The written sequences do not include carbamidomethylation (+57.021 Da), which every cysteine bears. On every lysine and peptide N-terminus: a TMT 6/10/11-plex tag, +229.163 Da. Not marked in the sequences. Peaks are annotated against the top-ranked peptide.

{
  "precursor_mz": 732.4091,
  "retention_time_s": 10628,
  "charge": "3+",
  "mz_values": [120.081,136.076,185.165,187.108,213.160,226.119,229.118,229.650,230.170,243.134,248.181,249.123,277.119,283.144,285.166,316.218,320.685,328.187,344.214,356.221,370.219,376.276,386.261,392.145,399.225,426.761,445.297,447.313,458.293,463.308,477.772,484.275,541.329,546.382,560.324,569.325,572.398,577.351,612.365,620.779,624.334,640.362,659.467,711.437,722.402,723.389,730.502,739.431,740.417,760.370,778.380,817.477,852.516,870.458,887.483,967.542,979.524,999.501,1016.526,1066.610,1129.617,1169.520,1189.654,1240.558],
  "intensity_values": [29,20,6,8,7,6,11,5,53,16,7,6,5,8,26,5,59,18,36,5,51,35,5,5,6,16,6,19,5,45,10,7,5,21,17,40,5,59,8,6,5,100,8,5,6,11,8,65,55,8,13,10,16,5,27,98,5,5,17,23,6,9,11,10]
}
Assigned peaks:
* 120.081 = immonium F
* 136.076 = immonium Y
* 185.165 = internal-VL-CO
* 213.160 = internal-VL
* 226.119 = internal-PQ
* 229.118 = internal-LD
* 230.170 = intact tag
* 243.134 = internal-LE
* 249.123 = internal-EF-CO
* 277.119 = internal-EF
* 316.218 = a1
* 328.187 = internal-VLD
* 344.214 = b1
* 376.276 = y1
* 399.225 = internal-AVLD
* 445.297 = y2-H2O
* 463.308 = y2
* 541.329 = a3
* 560.324 = y3-NH3
* 569.325 = b3
* 577.351 = y3
* 612.365 = a4
* 624.334 = internal-PQAVLD
* 640.362 = b4
* 711.437 = a5
* 722.402 = b5-NH3
* 723.389 = y4-NH3
* 739.431 = b5
* 740.417 = y4
* 852.516 = b6
* 870.458 = y5-NH3
* 887.483 = y5
* 967.542 = b7
* 999.501 = y6-NH3
* 1016.526 = y6
* 1066.610 = b8
* 1129.617 = y7
Peptide: NPQAVLDVLEFYNSK [0.99]
Modifications: only the fixed ones | Mass error: +0.7 ppm | Bond coverage: 13 of 14 | Protein: Serine/threonine-protein kinase PAK 1 (PAK1, Q13153) | Residues: 120-134 | Order not fixed by the main ion series: P2-Q3

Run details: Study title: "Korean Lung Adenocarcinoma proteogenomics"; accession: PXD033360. Sample origin: Homo sapiens. Sample conditions: material: lung tissue; clinical group: never-smoker lung adenocarcinoma without EGFR or ALK alteration; extract: tryptic peptides, high-pH reversed-phase fraction, global proteome; fraction: 18. Cleavage enzyme: trypsin. The measurements used Q Exactive as the mass spectrometer and HCD for fragmentation.